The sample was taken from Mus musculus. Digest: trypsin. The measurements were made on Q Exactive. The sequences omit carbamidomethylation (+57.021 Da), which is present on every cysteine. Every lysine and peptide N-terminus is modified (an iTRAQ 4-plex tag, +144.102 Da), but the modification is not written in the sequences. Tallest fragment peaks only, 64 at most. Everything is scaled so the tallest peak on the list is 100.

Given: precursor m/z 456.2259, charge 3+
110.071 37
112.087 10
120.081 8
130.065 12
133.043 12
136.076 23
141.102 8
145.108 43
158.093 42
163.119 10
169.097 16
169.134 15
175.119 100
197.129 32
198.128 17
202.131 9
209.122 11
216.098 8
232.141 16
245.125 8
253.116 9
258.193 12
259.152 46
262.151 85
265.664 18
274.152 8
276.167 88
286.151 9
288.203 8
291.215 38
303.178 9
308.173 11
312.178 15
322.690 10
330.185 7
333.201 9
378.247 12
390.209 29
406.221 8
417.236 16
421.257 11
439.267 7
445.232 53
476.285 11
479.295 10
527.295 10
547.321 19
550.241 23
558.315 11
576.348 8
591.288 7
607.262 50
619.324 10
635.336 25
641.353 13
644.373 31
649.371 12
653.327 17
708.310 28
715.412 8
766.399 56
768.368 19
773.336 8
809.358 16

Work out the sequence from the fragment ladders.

Given a precursor m/z of 456.2259 and a charge of 3+, the neutral mass equals 1365.656 Da.

y ions read from the C-terminal end; the starting point is water plus a proton (19.018):
y1 175.119: +156.101 = R
y2 303.178: +128.059 = Q
y3 390.209: +87.031 = S
y4 550.241: +160.032 = C(+57.02)
y5 607.262: +57.021 = G
y6 708.310: +101.048 = T
y7 809.358: +101.048 = T
From the last y ion to the intact peptide (MH+): 557.31 = a gap (residues unknown)

For the b series, read from the N-terminus and start from a proton (1.007):
b1 259.152: +258.145 = N with the terminal +144.10
b2 445.232: +186.080 = W
b3 558.315: +113.083 = L/I

The matched sequence, NWITTGCSQR, has a theoretical mass of 1365.658 Da. Telling L from I takes more than these masses.

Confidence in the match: 99%
Ions assigned:
175.119: y1
445.232: b2
607.262: y5
259.152: b1
145.108: intact tag
158.093: y1-NH3
390.209: y3
708.310: y6
550.241: y4
809.358: y7
417.236: a2
641.353: b4-H2O
133.043: immonium C(cam)
558.315: b3
112.087: immonium R-NH3
286.151: y2-NH3
303.178: y2